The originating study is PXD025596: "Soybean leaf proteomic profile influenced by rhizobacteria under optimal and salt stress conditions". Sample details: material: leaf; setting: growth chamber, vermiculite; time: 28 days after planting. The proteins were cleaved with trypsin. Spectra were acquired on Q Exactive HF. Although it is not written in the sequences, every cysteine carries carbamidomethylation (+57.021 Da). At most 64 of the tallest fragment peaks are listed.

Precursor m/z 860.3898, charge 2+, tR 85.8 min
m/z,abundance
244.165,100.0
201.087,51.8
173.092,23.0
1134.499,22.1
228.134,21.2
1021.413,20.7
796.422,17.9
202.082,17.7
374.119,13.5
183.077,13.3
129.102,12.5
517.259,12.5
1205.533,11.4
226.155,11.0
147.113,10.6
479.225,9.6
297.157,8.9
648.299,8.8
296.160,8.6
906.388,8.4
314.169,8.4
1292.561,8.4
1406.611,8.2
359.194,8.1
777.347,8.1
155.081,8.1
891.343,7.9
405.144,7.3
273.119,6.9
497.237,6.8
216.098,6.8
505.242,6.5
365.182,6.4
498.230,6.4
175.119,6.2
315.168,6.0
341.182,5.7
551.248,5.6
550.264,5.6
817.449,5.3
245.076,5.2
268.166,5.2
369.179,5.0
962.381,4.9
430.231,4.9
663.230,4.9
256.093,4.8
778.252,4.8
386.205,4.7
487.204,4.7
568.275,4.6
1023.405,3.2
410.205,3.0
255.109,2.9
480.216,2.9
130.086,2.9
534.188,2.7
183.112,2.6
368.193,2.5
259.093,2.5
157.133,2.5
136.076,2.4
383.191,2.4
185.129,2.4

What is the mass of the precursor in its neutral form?
1718.765 Da, which is the difference m/z − 1.00728 multiplied by 2.

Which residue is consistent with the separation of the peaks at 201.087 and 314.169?
The peaks are 113.082 apart, matching leucine or isoleucine (L/I) with residue mass 113.084.

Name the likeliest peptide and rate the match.
EALNSALDEEMSADPK
Probability correct: 99%
Alternatives: nothing close

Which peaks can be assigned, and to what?
y(1)+ = 147.113, y(2)+ = 244.165, y(3)+ = 359.194, y(4)+ = 430.231, y(5)+ = 517.259, y(6)+ = 648.299, y(7)+ = 777.347, y(8)+ = 906.388, y(9)+ = 1021.413, y(10)+ = 1134.499, y(11)+ = 1205.533, y(12)+ = 1292.561, y(13)+ = 1406.611, b(2)+ = 201.087, b(3)+ = 314.169, y(1)-H2O+ = 129.102, y(1)-NH3+ = 130.086, y(2)-H2O+ = 226.155, y(3)-H2O+ = 341.182, b(2)-H2O+ = 183.077, b(3)-H2O+ = 296.160, b(4)-H2O+ = 410.205, b(5)-H2O+ = 497.237, b(6)-H2O+ = 568.275, a(2)+ = 173.092, internal-AL-CO = 157.133, internal-AL = 185.129, internal-NS = 202.082, internal-LN = 228.134, internal-DE = 245.076, internal-NSA-H2O = 255.109, internal-EE = 259.093, internal-NSA = 273.119, internal-LNS-H2O = 297.157, internal-LNS = 315.168, internal-DEE = 374.119, internal-ALNS = 386.205, internal-MSAD = 405.144, internal-LDEE = 487.204